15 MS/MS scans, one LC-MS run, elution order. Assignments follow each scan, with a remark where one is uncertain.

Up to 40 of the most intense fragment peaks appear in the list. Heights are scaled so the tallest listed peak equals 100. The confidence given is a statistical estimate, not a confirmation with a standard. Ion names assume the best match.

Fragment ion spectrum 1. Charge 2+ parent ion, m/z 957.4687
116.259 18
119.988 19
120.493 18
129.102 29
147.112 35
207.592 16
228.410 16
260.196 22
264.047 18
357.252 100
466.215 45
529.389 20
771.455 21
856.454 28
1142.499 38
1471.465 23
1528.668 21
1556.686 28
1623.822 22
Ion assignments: 129.10 = y1-H2O; 147.11 = y1; 260.20 = y2; 357.25 = y3; 466.22 = b4; 1142.50 = b11; 1556.69 = b16
Peptide call: RGHDAAQAGYDAAGSQPLK as its M+1 isotope (prob. 90%)

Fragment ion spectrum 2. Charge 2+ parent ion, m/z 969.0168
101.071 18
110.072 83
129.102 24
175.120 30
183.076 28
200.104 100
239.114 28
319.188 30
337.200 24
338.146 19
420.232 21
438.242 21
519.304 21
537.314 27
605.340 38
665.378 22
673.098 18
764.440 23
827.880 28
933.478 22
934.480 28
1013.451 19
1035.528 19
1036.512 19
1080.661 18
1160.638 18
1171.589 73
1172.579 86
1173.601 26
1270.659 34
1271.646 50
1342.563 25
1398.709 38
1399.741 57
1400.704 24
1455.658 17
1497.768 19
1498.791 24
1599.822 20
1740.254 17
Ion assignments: 101.07 = Q immonium; 110.07 = H immonium; 175.12 = y1; 200.10 = internal GAA; 239.11 = internal HT; 319.19 = b3-H2O; 337.20 = b3; 420.23 = b4-H2O; 438.24 = b4; 519.30 = b5-H2O; 537.31 = b5; 605.34 = y5; 665.38 = b6; 764.44 = b7; 933.48 = y9; 934.48 = y9 isotope; 1171.59 = y11; 1270.66 = y12; 1398.71 = y13; 1497.77 = y14
Peptide call: KAHTVQVHTGAAELGPYR as its M+2 isotope (prob. 90%)

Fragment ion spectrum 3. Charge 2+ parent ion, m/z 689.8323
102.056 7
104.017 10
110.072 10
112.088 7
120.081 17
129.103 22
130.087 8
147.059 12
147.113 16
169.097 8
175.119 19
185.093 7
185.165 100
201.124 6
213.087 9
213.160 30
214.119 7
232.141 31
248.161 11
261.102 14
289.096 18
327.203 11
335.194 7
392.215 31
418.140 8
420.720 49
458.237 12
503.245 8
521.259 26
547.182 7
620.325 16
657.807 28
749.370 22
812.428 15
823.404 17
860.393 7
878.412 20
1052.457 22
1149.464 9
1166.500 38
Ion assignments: 102.06 = E immonium; 129.10 = y1-H2O; 130.09 = y1-NH3; 147.11 = y1; 185.17 = a2; 213.16 = b2; 214.12 = internal VN; 248.16 = y2; 261.10 = internal NC[+71.0371]-CO; 289.10 = internal NC[+71.0371]; 327.20 = b3; 335.19 = y3; 392.22 = y4; 418.14 = internal NC[+71.0371]E; 503.25 = y5-H2O; 521.26 = y5; 547.18 = internal NC[+71.0371]EE; 620.33 = y6; 749.37 = y7; 860.39 = y8-H2O; 878.41 = y8; 1052.46 = y9; 1149.46 = y10-NH3; 1166.50 = y10
Peptide call: IVNC[+71.0371]EEVEGSTK (prob. 90%)

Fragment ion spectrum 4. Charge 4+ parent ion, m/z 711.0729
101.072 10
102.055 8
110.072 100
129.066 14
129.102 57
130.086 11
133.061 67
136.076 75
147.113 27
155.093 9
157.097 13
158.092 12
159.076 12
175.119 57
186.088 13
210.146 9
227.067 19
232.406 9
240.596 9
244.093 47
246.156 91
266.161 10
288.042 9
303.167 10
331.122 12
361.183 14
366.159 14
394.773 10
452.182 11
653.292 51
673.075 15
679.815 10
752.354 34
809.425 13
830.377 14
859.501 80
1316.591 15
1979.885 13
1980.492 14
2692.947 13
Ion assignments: 101.07 = Q immonium; 102.06 = E immonium; 110.07 = H immonium; 129.07 = internal GA; 136.08 = Y immonium; 158.09 = y1-NH3; 159.08 = internal SA; 175.12 = y1; 227.07 = b2-NH3; 244.09 = b2; 246.16 = y2; 266.16 = internal HK; 331.12 = b3; 361.18 = y3; 366.16 = internal PMH; 653.29 = y5; 752.35 = y6
Peptide call: DQSAEHGAVHKPMHPSSEYVYEDAR as its M+1 isotope (prob. 90%)

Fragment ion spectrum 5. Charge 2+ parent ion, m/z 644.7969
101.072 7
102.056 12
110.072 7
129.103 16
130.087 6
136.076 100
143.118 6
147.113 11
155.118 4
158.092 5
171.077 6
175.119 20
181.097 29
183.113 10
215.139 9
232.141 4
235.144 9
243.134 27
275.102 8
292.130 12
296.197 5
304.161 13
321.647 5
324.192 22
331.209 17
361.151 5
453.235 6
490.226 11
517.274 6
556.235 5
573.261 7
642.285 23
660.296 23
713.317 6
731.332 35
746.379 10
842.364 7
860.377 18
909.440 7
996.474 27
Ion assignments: 101.07 = Q immonium; 136.08 = Y immonium; 158.09 = y1-NH3; 175.12 = y1; 232.14 = y2; 275.10 = b2-NH3; 292.13 = b2; 331.21 = y3; 361.15 = b3-H2O; 490.23 = y9-NH3++; 517.27 = y5; 746.38 = y7; 842.36 = b7; 909.44 = y8; 996.47 = y9
Peptide call: YQSYTQADVGR as its M+1 isotope (prob. 90%)

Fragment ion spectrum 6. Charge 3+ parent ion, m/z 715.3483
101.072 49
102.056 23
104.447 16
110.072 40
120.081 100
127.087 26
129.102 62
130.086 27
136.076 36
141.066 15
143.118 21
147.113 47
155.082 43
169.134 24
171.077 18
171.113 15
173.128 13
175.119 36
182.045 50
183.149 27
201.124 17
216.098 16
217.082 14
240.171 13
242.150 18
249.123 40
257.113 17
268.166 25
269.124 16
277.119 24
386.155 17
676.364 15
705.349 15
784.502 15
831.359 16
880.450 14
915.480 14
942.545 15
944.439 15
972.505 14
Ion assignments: 101.07 = Q immonium; 110.07 = H immonium; 129.10 = y1-H2O; 130.09 = y1-NH3; 147.11 = y1; 944.44 = b9
Peptide call: DM[+15.9949]PVTVAVDSQGTSVHTTGPK as its M+1 isotope (prob. 30%); alternatively TGPDLARVGERYSDEWHR (prob. 25%)
The evidence is split between these peptides.

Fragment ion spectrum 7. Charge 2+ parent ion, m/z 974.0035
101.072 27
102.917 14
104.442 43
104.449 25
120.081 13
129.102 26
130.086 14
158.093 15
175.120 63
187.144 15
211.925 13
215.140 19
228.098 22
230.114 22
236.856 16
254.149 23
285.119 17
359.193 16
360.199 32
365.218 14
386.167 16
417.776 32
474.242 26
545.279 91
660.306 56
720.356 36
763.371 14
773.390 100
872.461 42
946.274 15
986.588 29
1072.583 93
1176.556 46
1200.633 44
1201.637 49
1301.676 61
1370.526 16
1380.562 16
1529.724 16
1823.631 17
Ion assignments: 101.07 = Q immonium; 158.09 = y1-NH3; 175.12 = y1; 187.14 = a2; 215.14 = b2; 230.11 = internal TQ; 254.15 = b3-H2O; 359.19 = b4; 360.20 = y3; 474.24 = y4; 545.28 = y5; 660.31 = y6; 773.39 = y7; 872.46 = y8; 1072.58 = y10; 1200.63 = y11; 1201.64 = y11 isotope; 1301.68 = y12
Peptide call: LTGSGTQTQVTVLDANGQR as its M+1 isotope (prob. 99%)

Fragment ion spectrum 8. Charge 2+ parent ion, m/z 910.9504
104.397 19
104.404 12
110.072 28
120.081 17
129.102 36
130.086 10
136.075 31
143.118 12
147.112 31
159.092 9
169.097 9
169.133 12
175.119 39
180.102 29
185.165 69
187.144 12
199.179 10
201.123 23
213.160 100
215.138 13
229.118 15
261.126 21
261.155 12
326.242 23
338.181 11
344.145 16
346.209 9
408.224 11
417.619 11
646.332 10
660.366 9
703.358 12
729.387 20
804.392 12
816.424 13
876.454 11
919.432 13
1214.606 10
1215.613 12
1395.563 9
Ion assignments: 110.07 = H immonium; 120.08 = F immonium; 129.10 = y1-H2O; 130.09 = y1-NH3; 147.11 = y1; 185.17 = a2; 213.16 = b2; 261.16 = y2; 326.24 = b3; 408.22 = y3; 646.33 = y5; 703.36 = y6; 804.39 = y7; 919.43 = y8; 1395.56 = y12
Peptide call: VLLVDDM[+15.9949]VDTGHTFNK as its M+1 isotope (prob. 99%)

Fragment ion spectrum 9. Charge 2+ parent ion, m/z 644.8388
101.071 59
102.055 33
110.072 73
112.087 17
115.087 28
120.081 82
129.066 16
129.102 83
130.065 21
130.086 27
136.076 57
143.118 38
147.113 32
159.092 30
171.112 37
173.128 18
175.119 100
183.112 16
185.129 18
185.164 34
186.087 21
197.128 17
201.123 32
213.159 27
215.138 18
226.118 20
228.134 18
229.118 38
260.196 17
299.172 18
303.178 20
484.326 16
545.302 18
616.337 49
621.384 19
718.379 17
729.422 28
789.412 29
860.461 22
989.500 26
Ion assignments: 101.07 = Q immonium; 102.06 = E immonium; 112.09 = R-NH3 immonium; 143.12 = a2; 171.11 = b2; 175.12 = y1; 299.17 = b3; 303.18 = y2; 545.30 = y4; 616.34 = y5; 729.42 = y6; 860.46 = y7; 989.50 = y8
Peptide call: LGQEMLALEQR as its M+1 isotope (prob. 99%)

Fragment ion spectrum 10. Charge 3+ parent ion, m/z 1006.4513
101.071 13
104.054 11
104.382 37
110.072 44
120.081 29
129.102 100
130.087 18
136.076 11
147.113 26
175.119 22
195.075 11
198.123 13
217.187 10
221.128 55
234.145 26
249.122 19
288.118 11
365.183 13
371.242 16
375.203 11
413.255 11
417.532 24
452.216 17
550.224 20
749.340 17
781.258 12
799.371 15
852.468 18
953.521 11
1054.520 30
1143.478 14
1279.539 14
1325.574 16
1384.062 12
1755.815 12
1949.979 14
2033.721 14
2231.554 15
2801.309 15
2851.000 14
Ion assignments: 104.05 = M immonium; 110.07 = H immonium; 120.08 = F immonium; 129.10 = y1-H2O; 130.09 = y1-NH3; 136.08 = Y immonium; 147.11 = y1; 221.13 = a2; 234.15 = y2; 249.12 = b2; 365.18 = y3; 452.22 = y4; 550.22 = b5; 749.34 = b7; 799.37 = y7; 1143.48 = y10
Peptide call: TFDDAKATEETDIVSLHN[+0.9840]NDSPYSMSK as its M+1 isotope (prob. 35%); alternatively TFDDAKATEETDIVSLHNNDSPYSMSK as its M+2 isotope (prob. 30%); alternatively TFDDAKATEETDIVSLHNN[+0.9840]DSPYSMSK as its M+1 isotope (prob. 25%)
Deamidation and a 13C precursor both add about 1 Da.

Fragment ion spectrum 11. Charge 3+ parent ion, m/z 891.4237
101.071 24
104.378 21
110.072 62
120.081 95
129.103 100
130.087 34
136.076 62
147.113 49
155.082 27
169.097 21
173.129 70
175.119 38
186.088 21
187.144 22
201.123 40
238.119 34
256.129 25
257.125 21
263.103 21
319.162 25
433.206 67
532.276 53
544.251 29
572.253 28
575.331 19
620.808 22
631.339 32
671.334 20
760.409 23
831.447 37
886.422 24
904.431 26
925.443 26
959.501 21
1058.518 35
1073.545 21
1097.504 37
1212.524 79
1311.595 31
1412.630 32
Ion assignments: 110.07 = H immonium; 120.08 = F immonium; 129.10 = y1-H2O; 130.09 = y1-NH3; 136.08 = Y immonium; 147.11 = y1; 155.08 = internal PG; 173.13 = internal TV-CO; 201.12 = internal TV; 238.12 = internal PGT-H2O; 256.13 = internal PGT; 263.10 = b2; 319.16 = y3; 433.21 = y4; 532.28 = y5; 544.25 = a5; 572.25 = b5; 620.81 = b12-H2O++; 631.34 = y6; 671.33 = b13-H2O++; 886.42 = b8-H2O; 904.43 = b8; 925.44 = y8; 1058.52 = b10; 1097.50 = y10; 1212.52 = y11; 1311.60 = y12; 1412.63 = y13
Peptide call: FDTAHGKFPGTVTVDGDYMVVNGDK as its M+2 isotope (prob. 99%)

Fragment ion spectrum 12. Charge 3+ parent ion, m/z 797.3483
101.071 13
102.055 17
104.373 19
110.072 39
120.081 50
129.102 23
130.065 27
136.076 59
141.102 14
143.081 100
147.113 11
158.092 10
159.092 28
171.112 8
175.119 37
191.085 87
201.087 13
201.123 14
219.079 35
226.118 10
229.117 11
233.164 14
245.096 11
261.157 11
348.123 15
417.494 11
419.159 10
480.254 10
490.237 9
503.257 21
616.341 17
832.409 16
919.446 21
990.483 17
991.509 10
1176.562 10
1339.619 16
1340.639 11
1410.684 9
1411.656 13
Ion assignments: 101.07 = Q immonium; 102.06 = E immonium; 110.07 = H immonium; 136.08 = Y immonium; 158.09 = y1-NH3; 159.09 = W immonium; 171.11 = internal AV; 175.12 = y1; 191.09 = a2; 201.09 = internal EA; 219.08 = b2; 348.12 = b3; 419.16 = b4; 503.26 = y4; 616.34 = y5; 832.41 = y7; 919.45 = y8; 990.48 = y9; 1176.56 = y10; 1339.62 = y11
Peptide call: SMEAVC[+57.0215]YHAYWASSELAQER as its M+2 isotope (prob. 99%)

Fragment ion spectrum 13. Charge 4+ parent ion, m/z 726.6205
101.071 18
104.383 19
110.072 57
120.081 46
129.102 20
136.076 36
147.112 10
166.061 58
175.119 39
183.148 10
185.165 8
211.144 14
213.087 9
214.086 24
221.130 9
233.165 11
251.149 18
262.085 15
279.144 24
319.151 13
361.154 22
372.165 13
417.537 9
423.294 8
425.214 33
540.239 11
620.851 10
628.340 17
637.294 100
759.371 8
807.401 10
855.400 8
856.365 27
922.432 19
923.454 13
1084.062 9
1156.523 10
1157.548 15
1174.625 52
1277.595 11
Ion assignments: 101.07 = Q immonium; 110.07 = H immonium; 136.08 = Y immonium; 175.12 = y1; 183.15 = internal PL-CO; 211.14 = internal PL; 213.09 = internal PD; 251.15 = internal IH; 319.15 = y5++; 372.17 = b3; 423.29 = internal PLIV; 425.21 = y3; 540.24 = y4; 637.29 = y5; 807.40 = y7; 856.37 = b8; 922.43 = y8; 1084.06 = b21++; 1277.60 = y12
Peptide call: YAHQGGQNPPLIVIHGNALDAVPDSYR as its M+1 isotope (prob. 90%)

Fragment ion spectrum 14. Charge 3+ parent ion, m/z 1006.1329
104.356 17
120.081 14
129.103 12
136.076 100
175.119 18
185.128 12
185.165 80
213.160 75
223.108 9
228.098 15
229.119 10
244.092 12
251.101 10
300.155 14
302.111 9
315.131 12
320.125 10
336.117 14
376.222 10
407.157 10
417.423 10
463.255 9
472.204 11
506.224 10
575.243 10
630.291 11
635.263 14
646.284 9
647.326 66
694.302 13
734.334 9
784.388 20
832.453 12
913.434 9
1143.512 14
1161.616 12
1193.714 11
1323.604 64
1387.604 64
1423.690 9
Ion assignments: 120.08 = F immonium; 136.08 = Y immonium; 175.12 = y1; 185.17 = a2; 213.16 = b2; 223.11 = internal YS-CO; 229.12 = internal VE; 244.09 = internal GDA; 251.10 = internal YS; 300.16 = internal AVE; 336.12 = internal YGD; 376.22 = b3; 407.16 = internal YGDA; 463.26 = b4; 630.29 = y5-NH3; 647.33 = y5; 694.30 = y11++; 784.39 = y6; 913.43 = y7; 1143.51 = y9; 1323.60 = y11-CH4SO; 1387.60 = y11
Peptide call: LVYSSSASVYGDAVEVPM[+15.9949]TEEHPFNNR as its M+2 isotope (prob. 90%)

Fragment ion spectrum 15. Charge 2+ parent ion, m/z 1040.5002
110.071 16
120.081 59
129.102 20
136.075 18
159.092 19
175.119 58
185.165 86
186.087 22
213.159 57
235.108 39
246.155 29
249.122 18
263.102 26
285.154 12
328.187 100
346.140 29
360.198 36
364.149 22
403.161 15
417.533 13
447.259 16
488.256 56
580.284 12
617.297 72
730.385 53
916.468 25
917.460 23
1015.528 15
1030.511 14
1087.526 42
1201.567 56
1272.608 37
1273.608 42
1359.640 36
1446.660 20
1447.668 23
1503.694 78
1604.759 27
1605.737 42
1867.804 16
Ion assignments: 120.08 = F immonium; 159.09 = W immonium; 175.12 = y1; 185.17 = a2; 186.09 = internal AN; 213.16 = b2; 235.11 = internal DF-CO; 246.16 = y2; 249.12 = internal FT; 263.10 = internal DF; 328.19 = b3; 346.14 = internal DFT-H2O; 360.20 = y3; 364.15 = internal DFT; 488.26 = y4; 617.30 = y5; 730.39 = y6; 916.47 = y7; 1030.51 = y8; 1087.53 = y9; 1201.57 = y10; 1272.61 = y11; 1273.61 = y11 isotope; 1359.64 = y12; 1446.66 = y13; 1447.67 = y13 isotope; 1503.69 = y14; 1604.76 = y15
Peptide call: IVDFTGSSANGNWLEQNAR as its M+1 isotope (prob. 99%)

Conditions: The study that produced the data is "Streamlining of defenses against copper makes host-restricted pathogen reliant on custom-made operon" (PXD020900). Sample origin: Bordetella bronchiseptica. The study examines how Bordetella species cope with copper excess. Bacteria grown in Stainer-Scholte medium with or without 2 mM CuSO4 were analysed by shotgun proteomics of soluble and insoluble fractions to find copper-induced proteins. French press lysis; ultracentrifugation into soluble and insoluble fractions; short SDS-PAGE stacking, one gel slice per sample, in-gel trypsin digestion; nanoLC C18 500 mm, 170 min gradient; Q Exactive HCD top-15 DDA. The digesting enzyme was trypsin. Tandem mass spectra were obtained on Q Exactive.